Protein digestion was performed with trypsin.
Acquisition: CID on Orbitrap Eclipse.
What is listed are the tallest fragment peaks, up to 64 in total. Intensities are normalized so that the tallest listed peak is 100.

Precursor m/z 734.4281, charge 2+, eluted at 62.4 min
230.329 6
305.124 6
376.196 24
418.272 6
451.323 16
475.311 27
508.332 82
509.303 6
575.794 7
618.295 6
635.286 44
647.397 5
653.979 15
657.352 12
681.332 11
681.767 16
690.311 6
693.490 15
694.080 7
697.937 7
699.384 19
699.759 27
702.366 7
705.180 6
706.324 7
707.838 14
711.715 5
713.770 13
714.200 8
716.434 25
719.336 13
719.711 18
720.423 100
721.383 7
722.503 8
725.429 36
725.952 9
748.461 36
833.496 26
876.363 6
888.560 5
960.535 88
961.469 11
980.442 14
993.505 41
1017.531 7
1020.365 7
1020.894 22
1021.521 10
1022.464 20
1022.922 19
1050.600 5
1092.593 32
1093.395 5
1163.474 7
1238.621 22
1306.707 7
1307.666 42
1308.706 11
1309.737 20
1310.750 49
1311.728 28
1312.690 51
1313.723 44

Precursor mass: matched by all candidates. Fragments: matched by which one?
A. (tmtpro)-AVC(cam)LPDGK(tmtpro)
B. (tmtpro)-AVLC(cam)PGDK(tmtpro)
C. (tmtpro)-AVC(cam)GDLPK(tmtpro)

Choose A, (tmtpro)-AVC(cam)LPDGK(tmtpro). Matched ions (b and y): 10 for A, 7 for B and 6 for C.

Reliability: 0.99
Fragment annotation: 451.32 [y1], 475.31 [b2], 508.33 [y2], 720.42 [y4], 725.43 [precursor-H2O(2+)], 748.46 [b4], 833.50 [y5], 960.54 [b6], 993.51 [y6], 1017.53 [b7], 1092.59 [y7]